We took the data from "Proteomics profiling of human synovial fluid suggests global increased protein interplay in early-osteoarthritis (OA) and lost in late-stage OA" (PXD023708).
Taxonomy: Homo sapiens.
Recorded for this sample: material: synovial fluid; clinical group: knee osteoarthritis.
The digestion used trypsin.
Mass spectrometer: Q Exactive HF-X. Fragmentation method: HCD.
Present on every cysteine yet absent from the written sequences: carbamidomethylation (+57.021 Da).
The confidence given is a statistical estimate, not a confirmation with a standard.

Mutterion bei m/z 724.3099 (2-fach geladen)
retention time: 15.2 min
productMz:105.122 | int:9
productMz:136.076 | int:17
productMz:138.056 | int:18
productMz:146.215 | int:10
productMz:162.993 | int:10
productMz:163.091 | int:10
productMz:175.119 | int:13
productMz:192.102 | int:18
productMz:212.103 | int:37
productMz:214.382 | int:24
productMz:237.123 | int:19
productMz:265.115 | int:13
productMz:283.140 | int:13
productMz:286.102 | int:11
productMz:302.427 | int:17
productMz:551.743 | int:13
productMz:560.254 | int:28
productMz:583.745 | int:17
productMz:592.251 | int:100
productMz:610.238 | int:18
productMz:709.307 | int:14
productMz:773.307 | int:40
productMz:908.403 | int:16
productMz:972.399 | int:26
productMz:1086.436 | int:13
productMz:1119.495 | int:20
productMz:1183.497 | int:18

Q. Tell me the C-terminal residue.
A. Arginine, written R.

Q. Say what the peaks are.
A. imm. Y 136.08; y1 175.12; int PN 212.10; a2 237.12; b2 265.12; int PNA 283.14; y9-CH4SO++ 560.25; y9-NH3++ 583.75; y9++ 592.25; y4 610.24; y5-CH4SO 709.31; y5 773.31; y7-CH4SO 908.40; y7 972.40; y8 1086.44; y9-CH4SO 1119.50; y9 1183.50

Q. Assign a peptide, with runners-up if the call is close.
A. YTPNAQYCQM[Oxidation]R
Reliability: 99%